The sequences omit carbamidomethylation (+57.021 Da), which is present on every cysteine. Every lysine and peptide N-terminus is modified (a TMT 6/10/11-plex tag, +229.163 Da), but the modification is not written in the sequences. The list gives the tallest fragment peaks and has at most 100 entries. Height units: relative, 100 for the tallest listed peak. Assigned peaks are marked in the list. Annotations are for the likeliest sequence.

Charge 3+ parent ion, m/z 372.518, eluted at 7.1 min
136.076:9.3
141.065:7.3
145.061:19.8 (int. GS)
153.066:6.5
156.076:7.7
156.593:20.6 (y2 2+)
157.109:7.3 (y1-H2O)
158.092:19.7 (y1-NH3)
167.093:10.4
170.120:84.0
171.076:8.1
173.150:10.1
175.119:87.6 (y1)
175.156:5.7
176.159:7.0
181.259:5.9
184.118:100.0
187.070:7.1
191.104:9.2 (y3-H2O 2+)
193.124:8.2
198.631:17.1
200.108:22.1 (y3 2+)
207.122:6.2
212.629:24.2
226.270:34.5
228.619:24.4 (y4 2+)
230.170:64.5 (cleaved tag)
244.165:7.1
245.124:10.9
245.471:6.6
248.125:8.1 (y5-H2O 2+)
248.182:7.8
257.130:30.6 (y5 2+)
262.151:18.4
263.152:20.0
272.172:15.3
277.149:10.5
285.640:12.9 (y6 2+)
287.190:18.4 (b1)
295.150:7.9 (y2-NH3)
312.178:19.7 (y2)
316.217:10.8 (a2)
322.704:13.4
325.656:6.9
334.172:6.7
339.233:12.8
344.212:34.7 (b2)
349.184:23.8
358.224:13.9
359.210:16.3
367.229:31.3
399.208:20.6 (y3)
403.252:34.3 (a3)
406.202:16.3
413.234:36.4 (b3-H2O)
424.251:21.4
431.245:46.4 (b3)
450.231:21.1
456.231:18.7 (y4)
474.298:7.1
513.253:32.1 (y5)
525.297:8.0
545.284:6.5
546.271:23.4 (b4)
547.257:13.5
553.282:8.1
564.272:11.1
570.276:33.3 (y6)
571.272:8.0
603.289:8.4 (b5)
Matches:
1) GGSDGGGSHR, 0.99
PTMs: only the fixed ones
Elemental formula: C40[13C]4H71N16[15N]O17
Calculated monoisotopic mass: 1114.5318 Da
Backbone bonds with an ion: 9 of 9
Taxon: Homo sapiens

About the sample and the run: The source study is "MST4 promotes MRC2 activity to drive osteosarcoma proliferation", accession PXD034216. The sample was obtained from Homo sapiens. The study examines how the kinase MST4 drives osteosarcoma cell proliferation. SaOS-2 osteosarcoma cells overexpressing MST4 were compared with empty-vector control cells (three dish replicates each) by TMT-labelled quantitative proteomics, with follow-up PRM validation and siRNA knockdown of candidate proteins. Recorded for this sample: strain: SaOS-2; material: osteosarcoma cells; tmt mix: MST4 overexpression and empty vector control, three replicates each. Peptides were produced with trypsin as the protease. The instrument in this experiment was Orbitrap Fusion; ions were fragmented by HCD.